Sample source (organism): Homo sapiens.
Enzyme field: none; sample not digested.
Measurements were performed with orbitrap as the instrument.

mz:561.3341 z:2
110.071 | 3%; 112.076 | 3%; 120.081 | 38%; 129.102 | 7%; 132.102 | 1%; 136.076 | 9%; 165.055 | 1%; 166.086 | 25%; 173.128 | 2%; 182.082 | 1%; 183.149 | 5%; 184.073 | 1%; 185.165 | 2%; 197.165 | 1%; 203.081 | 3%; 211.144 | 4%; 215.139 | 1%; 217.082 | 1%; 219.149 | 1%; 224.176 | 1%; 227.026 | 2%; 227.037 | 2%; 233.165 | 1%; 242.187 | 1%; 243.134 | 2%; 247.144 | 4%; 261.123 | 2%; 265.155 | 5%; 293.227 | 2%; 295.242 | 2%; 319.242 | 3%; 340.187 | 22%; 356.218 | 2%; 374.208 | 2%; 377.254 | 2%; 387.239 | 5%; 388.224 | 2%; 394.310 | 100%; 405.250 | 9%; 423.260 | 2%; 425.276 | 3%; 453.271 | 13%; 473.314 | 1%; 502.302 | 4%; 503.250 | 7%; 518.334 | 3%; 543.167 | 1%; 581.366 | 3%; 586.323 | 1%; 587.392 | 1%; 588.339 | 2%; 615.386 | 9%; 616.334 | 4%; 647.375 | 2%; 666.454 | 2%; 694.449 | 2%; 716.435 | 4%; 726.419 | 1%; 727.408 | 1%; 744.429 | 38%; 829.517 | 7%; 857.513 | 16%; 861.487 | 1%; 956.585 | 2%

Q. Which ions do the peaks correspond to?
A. 166.09 = y1+ +F, 265.16 = y2+ +V, 242.19 = b2+ +KL, 405.25 = b3+ +Y, 502.30 = b4+ +P, 615.39 = b5+ +L, 744.43 = b6+ +E, 857.51 = b7+ +I, 956.59 = b8+ +V, 247.14 = y2-H2O+, 224.18 = b2-H2O+, 387.24 = b3-H2O+, 388.22 = b3-NH3+, 726.42 = b6-H2O+, 727.41 = b6-NH3+, 377.25 = a3+, 587.39 = a5+, 716.44 = a6+, 829.52 = a7+, 183.15 = internal PL-CO, 211.14 = internal PL, 215.14 = internal LE-CO, 243.13 = internal LE, 261.12 = internal YP, 340.19 = internal PLE, 356.22 = internal LEI, 374.21 = internal LYP, 453.27 = internal PLEI, 503.25 = internal YPLE, 120.08 = immonium F, 136.08 = immonium Y

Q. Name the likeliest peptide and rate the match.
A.
1. KLYPLEIVF (almost certain, 99%)

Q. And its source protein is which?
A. Exosome complex component RRP40 (EXOSC3, Q9NQT5), residues 223 to 231.

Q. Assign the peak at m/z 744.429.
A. m/z 744.429 corresponds to b6+, i.e. the first 6 residues (KLYPLE), charge 1+.